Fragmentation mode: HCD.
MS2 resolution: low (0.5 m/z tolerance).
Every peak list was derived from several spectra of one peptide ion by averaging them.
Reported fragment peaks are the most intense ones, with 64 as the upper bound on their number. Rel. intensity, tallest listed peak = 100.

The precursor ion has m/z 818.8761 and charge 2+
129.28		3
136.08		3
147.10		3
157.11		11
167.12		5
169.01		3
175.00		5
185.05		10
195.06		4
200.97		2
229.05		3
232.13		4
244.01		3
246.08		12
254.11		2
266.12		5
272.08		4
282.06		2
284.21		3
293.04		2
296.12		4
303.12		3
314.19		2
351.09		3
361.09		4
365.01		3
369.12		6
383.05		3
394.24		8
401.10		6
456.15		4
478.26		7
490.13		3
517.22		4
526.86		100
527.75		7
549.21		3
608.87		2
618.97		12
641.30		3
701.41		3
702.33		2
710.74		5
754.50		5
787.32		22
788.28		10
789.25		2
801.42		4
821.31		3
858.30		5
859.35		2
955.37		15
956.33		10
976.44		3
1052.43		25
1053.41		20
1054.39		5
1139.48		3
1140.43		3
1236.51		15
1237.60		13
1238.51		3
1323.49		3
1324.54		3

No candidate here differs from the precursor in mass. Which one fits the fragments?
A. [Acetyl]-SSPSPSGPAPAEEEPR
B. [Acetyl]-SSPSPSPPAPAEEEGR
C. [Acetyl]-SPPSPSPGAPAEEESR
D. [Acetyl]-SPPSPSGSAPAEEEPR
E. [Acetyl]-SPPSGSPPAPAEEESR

Best fit: B

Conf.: almost certain, 99%
Fragment assignments: 157.11 y1-H2O | 175.00 y1 | 232.13 y2 | 296.12 b3-H2O | 314.19 b3 | 361.09 y3 | 383.05 b4-H2O | 401.10 b4 | 478.26 y9^2 | 490.13 y4 | 526.86 y10^2 | 618.97 y12^2 | 710.74 y14^2 | 787.32 y7 | 788.28 y7 isotope | 858.30 y8 | 859.35 y8 isotope | 955.37 y9 | 956.33 y9 isotope | 1052.43 y10 | 1053.41 y10 isotope | 1139.48 y11 | 1140.43 y11 isotope | 1236.51 y12 | 1237.60 y12 isotope | 1323.49 y13